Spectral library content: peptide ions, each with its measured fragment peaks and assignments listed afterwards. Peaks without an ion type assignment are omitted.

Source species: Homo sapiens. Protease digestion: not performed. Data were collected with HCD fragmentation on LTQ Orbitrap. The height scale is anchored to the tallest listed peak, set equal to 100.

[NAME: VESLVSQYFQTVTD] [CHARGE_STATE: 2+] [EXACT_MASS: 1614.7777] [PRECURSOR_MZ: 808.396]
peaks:
(120.080, 11) imm F | (134.044, 8) y1 | (136.075, 6) imm Y | (201.123, 47) a2 | (216.097, 11) SQ internal
(217.081, 18) y2-18 | (229.117, 35) b2 | (235.091, 100) y2 | (276.133, 12) FQ internal | (298.138, 23) b3-18
(300.190, 11) SLV internal | (312.154, 10) ESL-18 internal | (316.149, 31) b3 | (330.164, 8) ESL internal | (359.170, 15) FQT-18 internal
(377.180, 7) FQT internal | (379.159, 16) SQY internal | (401.238, 12) a4 | (411.222, 28) b4-18 | (429.233, 27) b4
(439.195, 11) QYF internal | (500.306, 8) a5 | (510.290, 7) b5-18 | (526.227, 7) SQYF internal | (528.301, 13) b5
(743.390, 7) b7 | (888.442, 7) b8-18 | (906.454, 14) b8 | (1264.616, 6) b11-18
Estimated probability: 99%